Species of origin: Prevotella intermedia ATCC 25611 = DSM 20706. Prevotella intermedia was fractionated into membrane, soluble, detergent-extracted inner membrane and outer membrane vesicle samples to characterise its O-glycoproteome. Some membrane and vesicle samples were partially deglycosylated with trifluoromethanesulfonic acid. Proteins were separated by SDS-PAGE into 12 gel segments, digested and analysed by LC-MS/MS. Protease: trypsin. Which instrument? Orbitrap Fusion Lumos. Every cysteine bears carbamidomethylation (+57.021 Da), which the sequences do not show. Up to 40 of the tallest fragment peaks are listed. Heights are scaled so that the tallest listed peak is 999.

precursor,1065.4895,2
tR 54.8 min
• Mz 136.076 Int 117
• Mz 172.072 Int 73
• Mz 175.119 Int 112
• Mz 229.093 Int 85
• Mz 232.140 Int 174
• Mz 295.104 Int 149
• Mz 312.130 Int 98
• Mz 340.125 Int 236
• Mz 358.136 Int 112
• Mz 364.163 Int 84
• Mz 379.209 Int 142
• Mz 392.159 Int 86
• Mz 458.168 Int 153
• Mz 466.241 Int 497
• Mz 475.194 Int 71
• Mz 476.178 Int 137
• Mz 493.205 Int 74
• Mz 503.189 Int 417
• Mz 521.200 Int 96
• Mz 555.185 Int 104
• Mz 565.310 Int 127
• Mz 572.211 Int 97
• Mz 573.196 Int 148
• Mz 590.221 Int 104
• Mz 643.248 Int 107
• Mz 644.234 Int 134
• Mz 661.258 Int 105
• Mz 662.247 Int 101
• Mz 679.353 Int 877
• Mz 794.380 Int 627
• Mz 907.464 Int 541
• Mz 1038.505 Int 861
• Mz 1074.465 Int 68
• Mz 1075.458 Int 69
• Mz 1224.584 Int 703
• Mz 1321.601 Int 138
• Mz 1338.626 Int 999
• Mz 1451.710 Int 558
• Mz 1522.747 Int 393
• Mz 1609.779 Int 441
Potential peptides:
- EGGNYSALNWMIDNVSFGR 0.99
Chemical formula: C93H136N26O30S; Calculated monoisotopic mass: 2128.9636 Da
Assignments: 136.08 imm(Y); 172.07 GN internal; 175.12 y1; 229.09 GGN internal; 232.14 y2; 340.13 b4-H2O; 358.14 b4; 379.21 y3; 392.16 GGNY internal; 466.24 y4; 493.21 a5; 503.19 b5-H2O; 521.20 b5; 565.31 y5; 590.22 b6-H2O; 661.26 b7-H2O; 662.25 b7-NH3; 679.35 y6; 794.38 y7; 907.46 y8; 1038.51 y9; 1074.47 b10-H2O; 1075.46 b10-NH3; 1224.58 y10; 1321.60 y11-NH3; 1338.63 y11; 1451.71 y12; 1522.75 y13; 1609.78 y14